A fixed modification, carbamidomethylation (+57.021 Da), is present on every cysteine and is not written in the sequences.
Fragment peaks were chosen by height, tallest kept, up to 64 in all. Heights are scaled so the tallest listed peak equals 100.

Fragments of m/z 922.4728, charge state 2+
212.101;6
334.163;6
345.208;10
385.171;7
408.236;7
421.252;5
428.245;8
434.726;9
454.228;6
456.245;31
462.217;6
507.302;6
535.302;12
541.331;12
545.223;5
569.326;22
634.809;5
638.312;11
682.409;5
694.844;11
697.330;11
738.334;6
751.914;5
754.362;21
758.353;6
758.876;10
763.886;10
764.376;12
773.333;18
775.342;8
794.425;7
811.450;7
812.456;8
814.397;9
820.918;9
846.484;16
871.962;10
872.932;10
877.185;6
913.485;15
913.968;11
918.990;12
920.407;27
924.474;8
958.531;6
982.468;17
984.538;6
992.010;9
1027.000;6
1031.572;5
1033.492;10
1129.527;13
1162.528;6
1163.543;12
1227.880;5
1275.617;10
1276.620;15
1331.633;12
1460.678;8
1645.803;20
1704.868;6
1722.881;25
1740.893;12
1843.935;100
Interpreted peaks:
y6	773.333
y7 +F	920.407
y8 +L	1033.492
y9 +E	1162.528
y10 +I	1275.617
y10++	638.312
y11++ +I	694.844
y12++ +Q	758.876
y13 +E	1645.803
y14++ +V	872.932
b4	456.245
b5 +I	569.326
b6 +I	682.409
b7 +E	811.450
y13-H2O++	814.397
b7-NH3	794.425
a5	541.331
precursor-NH3++	913.968
precursor	1843.935
y10 iso1	1276.620
Best match: VVEQIIELFHMNSER
How sure: almost certain
Modifications: none
Elemental formula: C81H130N22O25S
Precursor error: +0.7 ppm
Intensity explained: 47%
Bond coverage: 9 of 14
Organism: Mus musculus
Neutral mass: 1842.931 Da
Order not fixed by the main ion series: H10-R15

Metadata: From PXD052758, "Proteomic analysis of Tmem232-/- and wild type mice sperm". The biological source of the sample is Mus musculus. Proteins were proteolysed with trypsin. Tandem mass spectra were obtained on timsTOF Pro. Fragment peaks have been charge-reduced to 1+ wherever their charge could be determined.